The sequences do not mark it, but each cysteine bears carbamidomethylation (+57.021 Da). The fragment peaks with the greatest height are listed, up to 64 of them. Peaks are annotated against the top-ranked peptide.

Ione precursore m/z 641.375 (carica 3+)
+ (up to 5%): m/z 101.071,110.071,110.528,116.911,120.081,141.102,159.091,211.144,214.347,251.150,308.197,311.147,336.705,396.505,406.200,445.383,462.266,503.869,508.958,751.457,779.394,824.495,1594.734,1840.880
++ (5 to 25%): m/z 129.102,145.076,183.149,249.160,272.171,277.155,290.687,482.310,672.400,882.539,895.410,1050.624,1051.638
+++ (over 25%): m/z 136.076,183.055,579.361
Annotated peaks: y4 462.27 | y6 672.40 | y6++ 336.71 | y8 882.54 | y10 1050.62 | b2 277.16 | b3 406.20 | a2 249.16 | int. PLP 308.20 | immonium Q 101.07 | immonium Y 136.08
Top hit: YIEQPIKPAPLPIVTSR (0.90)
Elemental formula: C90H148N22O24
Calculated monoisotopic mass: 1921.1037 Da
Share of listed intensity explained: 29%
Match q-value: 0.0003
Protein match: Bent, isoform F (bt, D1YSG0)
Protein positions: 8549-8565

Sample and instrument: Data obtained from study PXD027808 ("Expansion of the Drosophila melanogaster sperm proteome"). This sample is of Drosophila melanogaster origin. Peptides were produced with trypsin as the protease. The instrument was Q Exactive.